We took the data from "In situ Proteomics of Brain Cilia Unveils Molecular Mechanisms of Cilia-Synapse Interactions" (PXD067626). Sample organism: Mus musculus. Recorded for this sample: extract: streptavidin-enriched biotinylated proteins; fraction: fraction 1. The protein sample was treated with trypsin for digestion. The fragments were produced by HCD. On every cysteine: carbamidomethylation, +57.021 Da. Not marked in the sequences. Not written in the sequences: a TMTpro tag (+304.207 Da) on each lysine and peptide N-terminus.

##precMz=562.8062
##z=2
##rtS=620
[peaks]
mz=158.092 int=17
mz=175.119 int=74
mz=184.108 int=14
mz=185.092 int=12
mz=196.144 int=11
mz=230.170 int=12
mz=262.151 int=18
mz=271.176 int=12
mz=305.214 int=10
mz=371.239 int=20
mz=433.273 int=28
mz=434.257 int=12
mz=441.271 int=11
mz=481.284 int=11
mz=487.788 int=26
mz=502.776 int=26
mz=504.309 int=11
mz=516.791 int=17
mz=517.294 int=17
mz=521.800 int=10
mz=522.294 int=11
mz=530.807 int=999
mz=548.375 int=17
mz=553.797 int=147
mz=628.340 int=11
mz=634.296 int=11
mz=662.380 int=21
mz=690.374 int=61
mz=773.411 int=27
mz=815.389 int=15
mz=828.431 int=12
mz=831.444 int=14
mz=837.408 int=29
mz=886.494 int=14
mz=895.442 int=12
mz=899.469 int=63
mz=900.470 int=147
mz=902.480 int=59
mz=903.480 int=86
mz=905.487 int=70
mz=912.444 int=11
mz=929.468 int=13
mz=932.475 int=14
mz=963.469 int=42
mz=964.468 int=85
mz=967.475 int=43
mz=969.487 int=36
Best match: QAGEM[Oxidation]IR [very high]
Modifications: oxidation on M5; Elemental formula: C40[13C]7H82N12[15N]2O15S; Backbone bonds with an ion: 5 of 6; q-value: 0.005; Source protein: Inositol monophosphatase 1 (Impa1, O55023); Observed mass: 1123.598 Da
Annotated peaks:
158.092: y_1-17
175.119: y_1
271.176: y_2-17
305.214: tag ion
371.239: y_3-64
433.273: b_1
504.309: b_2
530.807: parent-64(2+)
553.797: parent-18(2+)
628.340: y_6-64
662.380: a_4
690.374: b_4
773.411: b_5-64
837.408: b_5
886.494: b_6-64
932.475: b_6-18